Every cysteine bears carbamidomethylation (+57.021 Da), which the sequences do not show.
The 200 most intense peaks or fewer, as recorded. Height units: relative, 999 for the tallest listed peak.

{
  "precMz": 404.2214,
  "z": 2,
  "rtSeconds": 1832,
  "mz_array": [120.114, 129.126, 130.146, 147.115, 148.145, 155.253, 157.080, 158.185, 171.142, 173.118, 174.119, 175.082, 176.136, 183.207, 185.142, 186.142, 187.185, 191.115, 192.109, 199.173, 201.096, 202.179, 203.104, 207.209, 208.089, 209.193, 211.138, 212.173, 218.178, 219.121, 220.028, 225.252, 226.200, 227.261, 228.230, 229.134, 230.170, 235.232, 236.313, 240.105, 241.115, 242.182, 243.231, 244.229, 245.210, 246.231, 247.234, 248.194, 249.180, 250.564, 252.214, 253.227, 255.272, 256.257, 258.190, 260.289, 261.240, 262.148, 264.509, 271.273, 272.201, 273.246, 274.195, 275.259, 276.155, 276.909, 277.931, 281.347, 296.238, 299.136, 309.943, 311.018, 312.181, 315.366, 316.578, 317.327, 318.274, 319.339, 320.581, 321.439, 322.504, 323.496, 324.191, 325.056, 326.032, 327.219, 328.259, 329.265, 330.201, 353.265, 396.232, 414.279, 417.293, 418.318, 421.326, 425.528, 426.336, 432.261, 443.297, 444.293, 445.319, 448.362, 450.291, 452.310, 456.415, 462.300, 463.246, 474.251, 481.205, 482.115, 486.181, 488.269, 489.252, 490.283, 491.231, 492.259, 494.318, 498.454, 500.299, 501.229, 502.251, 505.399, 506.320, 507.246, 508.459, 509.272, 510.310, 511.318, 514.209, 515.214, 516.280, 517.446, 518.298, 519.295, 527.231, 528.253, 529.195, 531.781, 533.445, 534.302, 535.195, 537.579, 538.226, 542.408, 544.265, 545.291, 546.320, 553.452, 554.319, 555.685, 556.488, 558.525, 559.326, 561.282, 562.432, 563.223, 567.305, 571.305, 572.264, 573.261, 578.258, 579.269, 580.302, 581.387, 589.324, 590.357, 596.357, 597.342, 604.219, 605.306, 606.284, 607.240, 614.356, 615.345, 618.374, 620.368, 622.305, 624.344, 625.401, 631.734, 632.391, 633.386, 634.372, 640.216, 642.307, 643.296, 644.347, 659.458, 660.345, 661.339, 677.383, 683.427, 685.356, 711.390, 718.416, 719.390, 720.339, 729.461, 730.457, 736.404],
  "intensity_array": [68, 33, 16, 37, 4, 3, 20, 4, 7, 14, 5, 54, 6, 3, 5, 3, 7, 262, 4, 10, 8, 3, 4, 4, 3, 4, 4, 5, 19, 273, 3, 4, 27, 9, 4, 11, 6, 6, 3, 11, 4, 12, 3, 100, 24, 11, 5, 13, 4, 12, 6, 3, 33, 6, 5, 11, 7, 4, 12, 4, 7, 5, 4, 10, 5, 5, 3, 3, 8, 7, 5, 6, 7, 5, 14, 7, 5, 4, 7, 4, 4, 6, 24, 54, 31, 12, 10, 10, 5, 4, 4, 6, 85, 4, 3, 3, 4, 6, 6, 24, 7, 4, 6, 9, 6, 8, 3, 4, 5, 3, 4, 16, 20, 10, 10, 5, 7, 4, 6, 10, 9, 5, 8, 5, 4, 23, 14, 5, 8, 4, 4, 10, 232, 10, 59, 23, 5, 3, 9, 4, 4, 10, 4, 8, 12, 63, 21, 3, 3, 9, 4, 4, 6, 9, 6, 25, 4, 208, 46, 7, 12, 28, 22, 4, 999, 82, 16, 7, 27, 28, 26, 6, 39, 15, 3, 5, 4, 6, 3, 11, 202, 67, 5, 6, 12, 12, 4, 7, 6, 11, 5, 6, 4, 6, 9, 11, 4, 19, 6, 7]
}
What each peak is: y_1 147.12 | a_2 191.12 | b_2 219.12 | y_5-18 500.30 | y_5 518.30 | y_5 M+1 519.30 | y_6 589.32 | b_7 661.34 | y_7-18 718.42 | y_7-17 719.39 | y_7 736.40
ID: AFATAQAK, 90%
PTMs: none
Elemental formula: C36H58N10O11
Error: -0.5 ppm
Intensity explained: 41%
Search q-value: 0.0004
Protein: Glycosyl transferase (AZI86_10655, A0A150WL48)
Location: 86-93
Taxon: Bdellovibrio bacteriovorus
Precursor neutral mass: 806.428 Da
Order taken from the database: T4-A7

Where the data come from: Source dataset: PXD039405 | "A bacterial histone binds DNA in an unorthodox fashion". The sample: organism: Bdellovibrio bacteriovorus; material: cells; extract: sucrose gradient top fraction (soluble cytosolic proteins); method: LTQ Orbitrap Velos, CID, 120 min stepped gradient. The sample was digested using trypsin. Precursor fragmentation: CID.